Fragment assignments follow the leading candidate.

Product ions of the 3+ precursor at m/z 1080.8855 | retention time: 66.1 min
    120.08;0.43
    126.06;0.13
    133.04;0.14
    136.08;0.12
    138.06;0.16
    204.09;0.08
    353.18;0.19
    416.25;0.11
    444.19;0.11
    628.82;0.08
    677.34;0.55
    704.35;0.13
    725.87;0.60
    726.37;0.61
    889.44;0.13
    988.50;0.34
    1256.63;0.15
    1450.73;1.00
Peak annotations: Imm-F (120.08) | Imm-C(cam) (133.04) | internal-PSVC(+57.02) (444.19) | y11 2+ (628.82) | y12 2+ (677.34) | internal-PSVC(+57.02)FL (704.35) | y13 2+ (725.87) | y13 2+ 13C (726.37) | b10 (889.44) | b11 (988.50) | y11 (1256.63) | y13 (1450.73)
Possible peptides: {"VLSSSGSEAAVPSVC(+57.02)FLVPPPNQEAQEAITR": "60%"}

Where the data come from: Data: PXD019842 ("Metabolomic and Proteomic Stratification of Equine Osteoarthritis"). Organism(s): Equus caballus. Recorded for this sample: material: synovial fluid; extract: ProteoMiner depleted. Protease used: trypsin. MS instrument: Q Exactive.